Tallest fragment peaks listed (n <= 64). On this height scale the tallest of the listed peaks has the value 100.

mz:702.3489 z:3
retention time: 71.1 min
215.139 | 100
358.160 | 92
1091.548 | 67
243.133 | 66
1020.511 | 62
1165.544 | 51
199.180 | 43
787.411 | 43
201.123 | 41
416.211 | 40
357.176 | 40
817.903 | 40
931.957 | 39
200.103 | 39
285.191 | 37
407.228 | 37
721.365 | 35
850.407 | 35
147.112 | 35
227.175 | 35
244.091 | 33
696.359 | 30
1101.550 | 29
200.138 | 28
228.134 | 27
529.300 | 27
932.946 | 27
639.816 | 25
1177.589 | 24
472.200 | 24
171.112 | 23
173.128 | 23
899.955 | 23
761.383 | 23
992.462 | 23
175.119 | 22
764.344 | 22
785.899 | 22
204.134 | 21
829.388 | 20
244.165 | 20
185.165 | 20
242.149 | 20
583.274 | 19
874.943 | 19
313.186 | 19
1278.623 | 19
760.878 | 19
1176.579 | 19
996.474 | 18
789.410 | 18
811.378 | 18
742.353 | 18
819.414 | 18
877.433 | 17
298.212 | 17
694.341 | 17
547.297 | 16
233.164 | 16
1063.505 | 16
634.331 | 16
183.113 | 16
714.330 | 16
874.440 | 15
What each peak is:
147.112  y1+ +K
547.297  y4+ +PM(+15.99)R
634.331  y5+ +S
721.365  y6+ +S
1165.544  y10+
583.274  y10++
1278.623  y11+ +I
639.816  y11++
696.359  y12++ +L
760.878  y13++ +E
817.903  y14++ +N
874.440  y15++ +I
931.957  y16++ +D
996.474  y17++ +E
243.133  b2+ +LE
358.160  b3+ +D
714.330  b6+ +INE
1101.550  y10-CH4SO+
785.899  y14-CH4SO++
899.955  y16-CH4SO++
215.139  a2+
357.176  int. INE
472.200  int. EDIN
761.383  y13++ iso1
874.943  y15++ iso1
Top candidate: LEDINELIGNC(+57.02)LSSPM(+15.99)RK - 99%
Molecular formula: C87H149N25O31S2 | Precursor mass error: -2.1 ppm | Matched intensity: 44% | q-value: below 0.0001 | Source protein: WH1 domain-containing protein (100116286, A0A7M7HCE1) | Measured neutral mass: 2104.025 Da | Residues the ladder does not order: G9-L12, P15-R17
Further peaks fit a co-eluting peptide: AAGLAGIEQWPYK (2+), giving b3+ 200.103, b4+ 313.186, y3+ 407.228, y6+ 850.407, y8+ 1020.511, y9+ 1091.548

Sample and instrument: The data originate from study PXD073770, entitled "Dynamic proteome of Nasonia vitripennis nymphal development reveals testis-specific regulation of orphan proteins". Sample species: Nasonia vitripennis. Cleavage enzyme: trypsin. The measurements were made on Q Exactive HF.